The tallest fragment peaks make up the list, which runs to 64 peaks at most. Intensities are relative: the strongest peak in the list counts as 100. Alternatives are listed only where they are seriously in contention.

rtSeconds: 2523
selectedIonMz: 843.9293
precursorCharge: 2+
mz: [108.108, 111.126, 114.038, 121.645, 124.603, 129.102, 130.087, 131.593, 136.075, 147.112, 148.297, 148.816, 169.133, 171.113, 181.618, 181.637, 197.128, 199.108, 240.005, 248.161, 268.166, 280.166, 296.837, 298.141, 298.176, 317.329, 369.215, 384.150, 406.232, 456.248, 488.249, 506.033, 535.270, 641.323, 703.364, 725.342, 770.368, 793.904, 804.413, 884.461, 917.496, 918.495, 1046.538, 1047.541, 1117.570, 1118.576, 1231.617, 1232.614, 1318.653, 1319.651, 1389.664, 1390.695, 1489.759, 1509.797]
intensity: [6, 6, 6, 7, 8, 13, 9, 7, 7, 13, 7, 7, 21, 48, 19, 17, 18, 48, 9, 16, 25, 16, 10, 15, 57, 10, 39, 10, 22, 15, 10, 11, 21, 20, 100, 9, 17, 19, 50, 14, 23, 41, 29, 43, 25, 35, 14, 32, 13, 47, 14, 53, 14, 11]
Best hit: TPVASNAEITPAESATK
Chance of being right: 99%
Modified residues: none | Monoisotopic mass: 1685.8472 Da | Precursor mass error: -1.9 ppm | Explained intensity: 61% | Cleavages seen: 13 of 16 | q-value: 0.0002 | Order not shown by the fragments: T1-P2, P11-A12, S14-A15
Explained peaks: 129.102 is y1-H2O | 130.087 is y1-NH3 | 147.112 is y1 | 169.133 is int. PV-CO | 171.113 is a2 | 197.128 is int. PV | 199.108 is b2 | 248.161 is y2 | 268.166 is int. PVA | 280.166 is b3-H2O | 298.141 is int. PAE | 298.176 is b3 | 369.215 is b4 | 406.232 is y4 | 456.248 is b5 | 535.270 is y5 | 641.323 is b7 | 703.364 is y7 | 770.368 is b8 | 804.413 is y8 | 917.496 is y9 | 1046.538 is y10 | 1117.570 is y11 | 1118.576 is y11 13C | 1231.617 is y12 | 1318.653 is y13

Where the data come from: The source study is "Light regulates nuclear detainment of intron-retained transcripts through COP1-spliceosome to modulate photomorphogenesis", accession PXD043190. The sample was prepared from Arabidopsis thaliana. Sample conditions: genotype: DCS3 overexpression (HA tag); treatment: immunoprecipitation bait DCS3 (HA tag). The protease used was trypsin. The spectra come from Orbitrap Fusion, and fragmentation was by HCD.